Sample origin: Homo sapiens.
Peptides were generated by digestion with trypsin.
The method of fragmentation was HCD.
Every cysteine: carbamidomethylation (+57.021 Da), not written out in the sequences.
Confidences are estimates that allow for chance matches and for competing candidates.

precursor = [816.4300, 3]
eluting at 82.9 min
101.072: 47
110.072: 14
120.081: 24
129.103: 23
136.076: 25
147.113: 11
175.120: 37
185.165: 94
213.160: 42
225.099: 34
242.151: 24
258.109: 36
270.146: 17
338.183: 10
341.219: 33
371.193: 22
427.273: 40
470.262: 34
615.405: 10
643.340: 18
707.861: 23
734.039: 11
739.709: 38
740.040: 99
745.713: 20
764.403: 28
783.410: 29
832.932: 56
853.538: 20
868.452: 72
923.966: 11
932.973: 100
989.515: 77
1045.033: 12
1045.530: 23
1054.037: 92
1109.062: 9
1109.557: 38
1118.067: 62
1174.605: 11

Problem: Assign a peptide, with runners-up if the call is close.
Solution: VLQEIEAHIEGMEDLQAPLRR (very high, 99%)

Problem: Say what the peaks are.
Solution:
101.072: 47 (immonium Q)
110.072: 14 (immonium H)
120.081: 24 (unknown)
129.103: 23 (unknown)
136.076: 25 (unknown)
147.113: 11 (unknown)
175.120: 37 (y1)
185.165: 94 (a2)
213.160: 42 (b2)
225.099: 34 (unknown)
242.151: 24 (LQ internal)
258.109: 36 (QE internal)
270.146: 17 (unknown)
338.183: 10 (unknown)
341.219: 33 (b3)
371.193: 22 (LQE internal)
427.273: 40 (y7++)
470.262: 34 (b4)
615.405: 10 (unknown)
643.340: 18 (y11++)
707.861: 23 (y12++)
734.039: 11 (unknown)
739.709: 38 (unknown)
740.040: 99 (unknown)
745.713: 20 (y19+++)
764.403: 28 (y13++)
783.410: 29 (y20+++)
832.932: 56 (y14++)
853.538: 20 (y7)
868.452: 72 (y15++)
923.966: 11 (y16-H2O++)
932.973: 100 (y16++)
989.515: 77 (y17++)
1045.033: 12 (y18-H2O++)
1045.530: 23 (y18-NH3++)
1054.037: 92 (y18++)
1109.062: 9 (y19-H2O++)
1109.557: 38 (y19-NH3++)
1118.067: 62 (y19++)
1174.605: 11 (y20++)